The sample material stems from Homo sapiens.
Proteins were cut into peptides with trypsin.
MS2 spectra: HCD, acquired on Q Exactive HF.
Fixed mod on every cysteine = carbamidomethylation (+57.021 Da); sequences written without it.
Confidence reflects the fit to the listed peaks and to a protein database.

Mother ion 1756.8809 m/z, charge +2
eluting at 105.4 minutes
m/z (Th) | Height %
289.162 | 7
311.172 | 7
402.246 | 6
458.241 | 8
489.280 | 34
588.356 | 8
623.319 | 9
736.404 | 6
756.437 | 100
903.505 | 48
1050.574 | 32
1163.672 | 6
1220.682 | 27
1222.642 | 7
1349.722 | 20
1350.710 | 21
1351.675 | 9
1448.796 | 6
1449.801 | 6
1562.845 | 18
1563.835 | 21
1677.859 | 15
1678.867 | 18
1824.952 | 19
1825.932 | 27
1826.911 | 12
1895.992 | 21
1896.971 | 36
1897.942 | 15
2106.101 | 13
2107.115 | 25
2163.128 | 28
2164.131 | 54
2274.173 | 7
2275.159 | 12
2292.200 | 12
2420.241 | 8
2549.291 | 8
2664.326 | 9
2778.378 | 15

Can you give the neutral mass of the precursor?
Taking the proton mass 1.00728 off the m/z and then multiplying by 2 gives 3511.747 Da.

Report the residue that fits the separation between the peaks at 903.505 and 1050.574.
The residue mass of phenylalanine (F) is 147.068, which matches the gap of 147.069.

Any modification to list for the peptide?
Modifications to report: none.

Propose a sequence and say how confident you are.
1. NLTFFINDEQQGPIAFDNVEGLFFPAVSLNR 99%

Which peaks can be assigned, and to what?
289.162 is y2; 402.246 is y3; 489.280 is y4; 756.437 is y7; 903.505 is y8; 1050.574 is y9; 1220.682 is y11; 1349.722 is y12; 1448.796 is y13; 1562.845 is y14; 1677.859 is y15; 2106.101 is y19; 2163.128 is y20; 623.319 is b5; 736.404 is b6; 2274.173 is y21-NH3; 311.172 is b3-H2O; 458.241 is b4-H2O; 1449.801 is y13 iso1; 1563.835 is y14 iso1; 1678.867 is y15 iso1; 2107.115 is y19 iso1; 2164.131 is y20 iso1; 2275.159 is y21-NH3 iso1

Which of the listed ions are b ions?
b5 and b6.

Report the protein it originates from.
E3 ubiquitin-protein ligase TRIM9 (TRIM9, Q9C026), residues 657 to 687.

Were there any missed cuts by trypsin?
The peptide contains none.

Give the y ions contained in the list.
y2, y3, y4, y7, y8, y9, y11, y12, y13, y14, y15, y19 and y20.